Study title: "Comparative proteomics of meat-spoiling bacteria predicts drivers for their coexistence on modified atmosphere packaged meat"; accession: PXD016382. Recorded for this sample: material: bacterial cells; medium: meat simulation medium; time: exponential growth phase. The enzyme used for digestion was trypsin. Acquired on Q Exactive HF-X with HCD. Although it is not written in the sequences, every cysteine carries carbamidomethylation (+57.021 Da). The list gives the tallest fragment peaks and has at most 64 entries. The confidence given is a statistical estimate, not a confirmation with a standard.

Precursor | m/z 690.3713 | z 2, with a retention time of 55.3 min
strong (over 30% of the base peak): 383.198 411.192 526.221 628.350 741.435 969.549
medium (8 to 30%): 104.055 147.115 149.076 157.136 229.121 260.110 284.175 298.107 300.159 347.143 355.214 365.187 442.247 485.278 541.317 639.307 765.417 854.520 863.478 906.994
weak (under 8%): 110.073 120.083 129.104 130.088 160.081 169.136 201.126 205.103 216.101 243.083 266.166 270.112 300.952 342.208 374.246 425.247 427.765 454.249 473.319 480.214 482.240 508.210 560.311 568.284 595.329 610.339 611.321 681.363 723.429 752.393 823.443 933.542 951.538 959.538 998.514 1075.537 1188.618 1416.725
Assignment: [Gln->pyro-Glu]-QDAIDLLSVSAHK
Reliability: 0.99
Chemical formula: C60H98N16O21
Backbone bonds with an ion: 10 of 12
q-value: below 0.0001
Protein: cysteine desulfurase (MX635_04940, A0AAW8RDM4)
Taxon: Carnobacterium divergens
Precursor neutral mass: 1378.728 Da
Fragment matches:
| m/z | ion |
|---|---|
| 147.115 | y1 |
| 284.175 | y2 |
| 355.214 | y3 |
| 442.247 | y4 |
| 541.317 | y5 |
| 628.350 | y6 |
| 741.435 | y7 |
| 854.520 | y8 |
| 427.765 | y8 2+ |
| 969.549 | y9 |
| 485.278 | y9 2+ |
| 298.107 | b3 |
| 411.192 | b4 |
| 526.221 | b5 |
| 639.307 | b6 |
| 752.393 | b7 |
| 129.104 | y1-H2O |
| 130.088 | y1-NH3 |
| 266.166 | y2-H2O |
| 610.339 | y6-H2O |
| 611.321 | y6-NH3 |
| 723.429 | y7-H2O |
| 951.538 | y9-H2O |
| 508.210 | b5-H2O |
| 270.112 | a3 |
| 383.198 | a4 |
| 681.363 | precursor-H2O 2+ |
| 201.126 | int LS |
| 229.121 | int ID |
| 300.159 | int DAI |
| 342.208 | int IDL |
| 110.073 | immonium H |